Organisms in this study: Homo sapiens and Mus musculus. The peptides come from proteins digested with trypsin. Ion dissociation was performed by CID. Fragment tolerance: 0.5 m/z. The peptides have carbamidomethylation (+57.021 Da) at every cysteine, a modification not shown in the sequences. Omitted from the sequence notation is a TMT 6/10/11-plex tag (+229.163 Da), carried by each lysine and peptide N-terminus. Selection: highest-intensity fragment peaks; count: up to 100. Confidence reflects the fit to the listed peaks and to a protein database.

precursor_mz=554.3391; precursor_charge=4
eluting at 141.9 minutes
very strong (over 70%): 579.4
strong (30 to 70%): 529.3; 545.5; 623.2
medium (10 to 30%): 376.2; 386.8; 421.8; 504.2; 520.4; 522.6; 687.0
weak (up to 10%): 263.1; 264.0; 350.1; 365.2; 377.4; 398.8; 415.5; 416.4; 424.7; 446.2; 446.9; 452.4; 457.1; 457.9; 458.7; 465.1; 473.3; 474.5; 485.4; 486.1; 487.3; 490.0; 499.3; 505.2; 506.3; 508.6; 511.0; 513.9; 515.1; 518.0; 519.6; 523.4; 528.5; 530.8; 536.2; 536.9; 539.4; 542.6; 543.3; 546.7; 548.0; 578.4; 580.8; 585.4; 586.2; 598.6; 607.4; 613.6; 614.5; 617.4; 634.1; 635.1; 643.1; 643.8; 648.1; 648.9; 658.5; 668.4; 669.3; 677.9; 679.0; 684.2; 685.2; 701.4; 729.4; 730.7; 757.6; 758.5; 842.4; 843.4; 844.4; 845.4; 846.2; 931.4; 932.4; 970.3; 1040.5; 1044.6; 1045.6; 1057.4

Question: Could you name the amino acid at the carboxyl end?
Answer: That is lysine (K).

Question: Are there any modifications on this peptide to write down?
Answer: No, nothing to report.

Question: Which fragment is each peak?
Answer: 376.2 y1 +K | 579.4 y6(2+) | 623.2 y7(2+) +S | 687.0 y8(2+) +Q | 729.4 b5 | 842.4 b6 +L | 421.8 b6(2+) | 529.3 b8(2+) +QS | 520.4 b8-H2O(2+) | 843.4 b6 iso1

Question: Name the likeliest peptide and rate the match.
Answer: DVVDALQSPLVDKK
How sure: 0.99

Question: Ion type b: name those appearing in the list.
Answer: b5, b6 and b8.

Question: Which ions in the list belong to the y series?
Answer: y1, y6, y7 and y8.